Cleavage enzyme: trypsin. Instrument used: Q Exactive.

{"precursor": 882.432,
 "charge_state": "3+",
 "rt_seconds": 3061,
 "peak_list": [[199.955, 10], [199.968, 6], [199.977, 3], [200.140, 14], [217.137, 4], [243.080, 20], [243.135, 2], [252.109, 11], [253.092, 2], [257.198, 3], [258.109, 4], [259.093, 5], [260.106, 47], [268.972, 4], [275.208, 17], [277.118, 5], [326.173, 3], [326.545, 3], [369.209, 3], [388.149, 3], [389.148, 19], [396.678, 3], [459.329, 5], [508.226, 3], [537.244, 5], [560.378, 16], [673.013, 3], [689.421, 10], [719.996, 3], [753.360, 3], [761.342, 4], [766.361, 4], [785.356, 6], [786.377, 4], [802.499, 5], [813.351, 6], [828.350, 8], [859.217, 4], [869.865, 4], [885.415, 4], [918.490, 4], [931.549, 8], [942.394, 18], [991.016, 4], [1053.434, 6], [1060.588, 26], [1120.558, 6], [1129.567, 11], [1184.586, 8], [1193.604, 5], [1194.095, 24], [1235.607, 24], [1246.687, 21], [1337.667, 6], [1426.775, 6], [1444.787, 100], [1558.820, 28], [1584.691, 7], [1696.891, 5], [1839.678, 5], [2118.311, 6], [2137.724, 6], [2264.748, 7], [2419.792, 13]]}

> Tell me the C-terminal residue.
Lysine [K].

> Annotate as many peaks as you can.
275.21 y2 +KK
459.33 y4 +AI
560.38 y5 +T
689.42 y6 +E
802.50 y7 +L
931.55 y8 +E
1060.59 y9 +E
1246.69 y11 +SV
1444.79 y13 +PT
1558.82 y14 +N
991.02 y18^2
260.11 b2 +MQ
389.15 b3 +E
257.20 y2-H2O
1426.78 y13-H2O
1120.56 y20-NH3^2
1184.59 y21-H2O^2
243.08 b2-NH3
243.14 EL internal
252.11 HN internal
258.11 QE internal
259.09 EE internal
277.12 EF internal

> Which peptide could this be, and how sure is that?
* MQEFEEGVHNPTSVEELETAIKK, 0.99

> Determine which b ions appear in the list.
b2 and b3.

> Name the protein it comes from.
Tetratricopeptide repeat protein (FUT82_06530, A0A0B7GV15, Treponema phagedenis), residues 30 to 52.

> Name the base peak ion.
m/z 1444.787: y13, the last 13 residues (PTSVEELETAIKK), charge 1+.